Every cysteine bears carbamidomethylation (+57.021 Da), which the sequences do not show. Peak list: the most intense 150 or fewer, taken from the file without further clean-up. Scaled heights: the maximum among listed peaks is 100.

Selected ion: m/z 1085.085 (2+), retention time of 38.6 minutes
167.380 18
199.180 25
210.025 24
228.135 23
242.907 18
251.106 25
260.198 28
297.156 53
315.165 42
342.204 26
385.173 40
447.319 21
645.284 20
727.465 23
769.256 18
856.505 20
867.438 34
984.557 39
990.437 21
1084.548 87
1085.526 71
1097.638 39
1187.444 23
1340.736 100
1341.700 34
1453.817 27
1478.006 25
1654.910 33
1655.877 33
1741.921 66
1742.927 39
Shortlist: {"INSLSSNINEIQEK(bio)IIK": "90%"}
Modified residues: biotinylation on K14
Molecular formula: C94H161N25O31S
Explained intensity: 49%
Bonds covered: 11 of 16
Precursor neutral mass: 2168.155 Da
Residues whose order the peaks leave open: I1-N2, S6-N7, N9-E10, K14-I15, I16-K17
Peak assignments:
260.198,y2
727.465,y4
856.505,y5
984.557,y6
1097.638,y7
1340.736,y9
1453.817,y10
1654.910,y12
1741.921,y13
228.135,b2
315.165,b3
297.156,b3-H2O
1742.927,y13 isotope

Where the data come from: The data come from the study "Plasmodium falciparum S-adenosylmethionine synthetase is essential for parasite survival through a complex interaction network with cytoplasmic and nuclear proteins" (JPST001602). Sample conditions: organism: Plasmodium falciparum; strain: NF54; extract: streptavidin pull-down of biotinylated proteins; method: nanoLC-MS/MS Orbitrap Exploris 480 DDA positive mode. The enzyme used for digestion was trypsin. For these spectra the fragmentation method was HCD.